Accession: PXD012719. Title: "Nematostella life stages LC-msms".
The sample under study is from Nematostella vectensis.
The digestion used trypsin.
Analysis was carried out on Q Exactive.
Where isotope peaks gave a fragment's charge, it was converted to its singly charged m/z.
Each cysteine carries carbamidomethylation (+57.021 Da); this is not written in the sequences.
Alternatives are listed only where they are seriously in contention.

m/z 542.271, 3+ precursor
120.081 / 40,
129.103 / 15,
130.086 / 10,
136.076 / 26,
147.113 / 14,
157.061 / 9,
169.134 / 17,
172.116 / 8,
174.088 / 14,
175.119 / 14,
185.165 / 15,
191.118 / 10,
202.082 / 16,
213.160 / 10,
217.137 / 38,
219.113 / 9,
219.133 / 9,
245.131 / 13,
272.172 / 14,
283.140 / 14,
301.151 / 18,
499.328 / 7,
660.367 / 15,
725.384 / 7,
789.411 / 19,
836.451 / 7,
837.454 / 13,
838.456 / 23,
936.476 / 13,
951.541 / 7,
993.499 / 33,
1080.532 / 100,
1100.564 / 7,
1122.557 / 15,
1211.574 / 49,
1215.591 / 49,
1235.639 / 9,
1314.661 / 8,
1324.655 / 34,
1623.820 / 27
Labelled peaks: {"y1 +R": 175.119, "y5": 660.367, "y6 +E": 789.411, "y7 +F": 936.476, "y8 +G": 993.499, "y9 +S": 1080.532, "y10 +M": 1211.574, "y11 +L": 1324.655, "b2 +NS": 202.082, "b3 +V": 301.151, "b3-H2O": 283.140, "a2": 174.088, "int VL-CO": 185.165, "int VL": 213.160, "int LM-CO": 217.137, "int LM": 245.131, "imm. F": 120.081}
Sequences that fit:
1. NSVLMSGFEEEVKR [0.99]
Source protein: AMP deaminase (NEMVEDRAFT_v1g188407, A7SD62)
Residues: 528-541
Neutral mass: 1623.791 Da
Residues whose order the peaks leave open: N1-S2, E10-K13